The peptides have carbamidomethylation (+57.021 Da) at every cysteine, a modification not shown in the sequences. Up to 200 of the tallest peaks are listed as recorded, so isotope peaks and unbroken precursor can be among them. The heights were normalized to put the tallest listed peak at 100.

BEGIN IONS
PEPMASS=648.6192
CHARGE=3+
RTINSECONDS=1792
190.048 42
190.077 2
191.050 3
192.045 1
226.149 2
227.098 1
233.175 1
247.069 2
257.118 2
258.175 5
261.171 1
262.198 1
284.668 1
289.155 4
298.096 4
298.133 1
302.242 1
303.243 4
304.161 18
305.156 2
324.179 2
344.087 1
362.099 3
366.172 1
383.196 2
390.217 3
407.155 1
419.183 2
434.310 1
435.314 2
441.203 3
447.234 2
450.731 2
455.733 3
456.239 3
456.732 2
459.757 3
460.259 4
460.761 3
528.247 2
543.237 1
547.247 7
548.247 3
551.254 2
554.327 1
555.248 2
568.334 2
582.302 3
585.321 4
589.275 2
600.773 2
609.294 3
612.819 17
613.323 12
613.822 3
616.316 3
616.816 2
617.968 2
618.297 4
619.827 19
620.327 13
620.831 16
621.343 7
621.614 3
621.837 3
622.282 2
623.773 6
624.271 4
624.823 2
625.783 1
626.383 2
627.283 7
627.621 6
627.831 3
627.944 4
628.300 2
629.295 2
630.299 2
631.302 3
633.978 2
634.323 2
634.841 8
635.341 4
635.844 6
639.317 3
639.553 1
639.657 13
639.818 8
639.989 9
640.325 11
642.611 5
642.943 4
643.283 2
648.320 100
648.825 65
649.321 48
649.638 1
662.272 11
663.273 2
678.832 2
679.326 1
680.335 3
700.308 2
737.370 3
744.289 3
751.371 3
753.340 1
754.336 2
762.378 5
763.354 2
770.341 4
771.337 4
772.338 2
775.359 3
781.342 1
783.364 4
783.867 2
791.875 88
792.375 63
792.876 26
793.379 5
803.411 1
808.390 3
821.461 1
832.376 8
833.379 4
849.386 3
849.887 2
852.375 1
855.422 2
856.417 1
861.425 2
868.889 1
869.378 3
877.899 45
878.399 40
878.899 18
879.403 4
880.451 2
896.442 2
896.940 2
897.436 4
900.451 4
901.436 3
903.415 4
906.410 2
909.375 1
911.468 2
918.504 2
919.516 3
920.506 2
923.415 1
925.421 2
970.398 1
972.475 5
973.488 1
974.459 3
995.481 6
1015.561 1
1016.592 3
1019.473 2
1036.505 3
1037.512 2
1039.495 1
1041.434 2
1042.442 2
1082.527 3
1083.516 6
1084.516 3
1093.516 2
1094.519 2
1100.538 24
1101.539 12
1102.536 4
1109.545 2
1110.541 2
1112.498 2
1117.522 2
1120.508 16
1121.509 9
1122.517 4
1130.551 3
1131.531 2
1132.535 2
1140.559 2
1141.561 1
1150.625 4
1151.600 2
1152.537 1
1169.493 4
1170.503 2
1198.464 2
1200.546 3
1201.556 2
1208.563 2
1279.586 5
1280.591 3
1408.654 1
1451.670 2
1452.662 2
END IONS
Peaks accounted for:
y2 +ER	304.161
y3 +D	419.183
y4 +Q	547.247
y5 +D	662.272
y6 +L	775.359
y7 +G	832.376
y8 +A	903.415
y9 +A	974.459
y11 +PE	1200.546
y11++	600.773
y12++ +R	678.832
y14++ +PE	791.875
y15++ +D	849.386
y16++ +G	877.899
b3 +(ac)-M(ox)GD	362.099
b6 +PER	744.289
b8 +PE	970.398
b9 +A	1041.434
b11 +AG	1169.493
y14-NH3++	783.364
y16-H2O++	868.889
y16-NH3++	869.378
b3-H2O	344.087
b14-H2O++	754.336
prec-CH4SO+++	627.283
prec-H2O+++	642.611
internal PERPE	609.294
internal PERPEA	680.335
y4 isotope	548.247
prec-CH4SO+++ isotope	627.621
prec-H2O+++ isotope	642.943
prec-H2O+++ 2nd isotope	643.283
y5 isotope	663.273
y14-NH3++ isotope	783.867
y14++ isotope	792.375
y14++ 2nd isotope	792.876
y14++ 3rd isotope	793.379
y7 isotope	833.379
y15++ isotope	849.887
y16++ isotope	878.399
y16++ 2nd isotope	878.899
y16++ 3rd isotope	879.403
b9 isotope	1042.442
b11 isotope	1170.503
y11 isotope	1201.556
Possible identities:
* (ac)-M(ox)GDPERPEAAGLDQDER [0.99]
Mods: acetylation on the N-terminus and oxidation on M1
Theoretical neutral mass: 1942.8327 Da
Precursor error: +1.6 ppm
Share of listed intensity explained: 36%
Protein's organism: Homo sapiens
Neutral mass: 1942.836 Da
Order taken from the database: P4-E5, P7-E8, E16-R17

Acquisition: Sample: Homo sapiens. Sample conditions: strain: BT-474; material: cultured breast cancer cells; extract: full proteome, hydrophilic strong anion exchange fractionation; fraction: 18. The proteins were cleaved with trypsin. MS2 fragmentation method: HCD.